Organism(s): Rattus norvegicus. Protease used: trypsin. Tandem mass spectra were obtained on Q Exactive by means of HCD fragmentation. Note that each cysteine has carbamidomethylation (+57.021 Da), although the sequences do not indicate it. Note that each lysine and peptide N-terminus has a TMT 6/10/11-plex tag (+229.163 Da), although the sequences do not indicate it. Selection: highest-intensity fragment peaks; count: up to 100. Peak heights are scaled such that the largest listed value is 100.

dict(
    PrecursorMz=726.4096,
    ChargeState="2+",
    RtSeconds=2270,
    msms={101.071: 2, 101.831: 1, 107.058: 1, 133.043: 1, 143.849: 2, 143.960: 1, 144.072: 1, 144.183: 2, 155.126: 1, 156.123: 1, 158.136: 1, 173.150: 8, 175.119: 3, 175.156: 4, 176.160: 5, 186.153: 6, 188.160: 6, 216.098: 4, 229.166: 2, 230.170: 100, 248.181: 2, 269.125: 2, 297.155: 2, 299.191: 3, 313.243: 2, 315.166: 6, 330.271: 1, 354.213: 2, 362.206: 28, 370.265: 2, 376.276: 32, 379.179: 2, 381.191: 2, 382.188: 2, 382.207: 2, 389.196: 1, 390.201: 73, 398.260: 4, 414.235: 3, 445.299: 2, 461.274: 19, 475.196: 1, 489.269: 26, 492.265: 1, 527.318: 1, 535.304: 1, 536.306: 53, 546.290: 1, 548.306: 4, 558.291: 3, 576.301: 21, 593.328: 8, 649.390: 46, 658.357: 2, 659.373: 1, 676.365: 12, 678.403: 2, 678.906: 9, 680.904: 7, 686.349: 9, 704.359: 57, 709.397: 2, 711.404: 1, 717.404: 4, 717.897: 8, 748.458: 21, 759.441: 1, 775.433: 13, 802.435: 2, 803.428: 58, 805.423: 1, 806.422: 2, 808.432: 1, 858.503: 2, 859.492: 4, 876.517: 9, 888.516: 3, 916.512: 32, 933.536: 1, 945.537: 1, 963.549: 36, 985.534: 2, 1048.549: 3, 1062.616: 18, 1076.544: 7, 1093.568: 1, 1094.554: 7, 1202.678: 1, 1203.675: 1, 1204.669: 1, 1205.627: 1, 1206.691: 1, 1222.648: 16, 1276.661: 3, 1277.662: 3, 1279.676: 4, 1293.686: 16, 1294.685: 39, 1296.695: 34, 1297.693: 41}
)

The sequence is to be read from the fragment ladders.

From precursor m/z 726.4096 and charge 2+, the neutral mass comes to 1450.805 Da.

Here is the y series, read from the C-terminus and starting from water plus a proton (19.018):
y1 376.276: +357.258 = K(+229.16)
y2 536.306: +160.030 = C(+57.02)
y3 649.390: +113.084 = L/I
y4 748.458: +99.068 = V
y5 876.517: +128.059 = Q
y6 963.549: +87.032 = S
y7 1062.616: +99.067 = V
Delta (MH+ - last y): 389.20 = C(+57.02) with the terminal +229.16

The b-ion series, read from the N-terminus, with a start of 1.007 (one proton):
b1 390.201: +389.194 = C(+57.02) with the terminal +229.16
b2 489.269: +99.068 = V
b3 576.301: +87.032 = S
b4 704.359: +128.058 = Q
b5 803.428: +99.069 = V
b6 916.512: +113.084 = L/I
b7 1076.544: +160.032 = C(+57.02)
Last b ion to whole peptide (MH+, less water): 357.26 = K(+229.16)

The peptide comes out as CVSQVICK, calculated mass 1450.804 Da. Telling L from I takes more than these masses.

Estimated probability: 0.99
Explained peaks:
mz,ion
376.276,y1+
536.306,y2+
649.390,y3+
748.458,y4+
876.517,y5+
963.549,y6+
1062.616,y7+
390.201,b1+
489.269,b2+
576.301,b3+
704.359,b4+
803.428,b5+
916.512,b6+
1076.544,b7+
859.492,y5-NH3+
945.537,y6-H2O+
558.291,b3-H2O+
686.349,b4-H2O+
362.206,a1+
461.274,a2+
548.306,a3+
676.365,a4+
775.433,a5+
888.516,a6+
1048.549,a7+
717.404,parent-H2O++
717.897,parent-NH3++
216.098,SQ internal
297.155,VSQ-H2O internal
315.166,VSQ internal
414.235,VSQV internal
101.071,Q immonium
133.043,C(cam) immonium
230.170,intact tag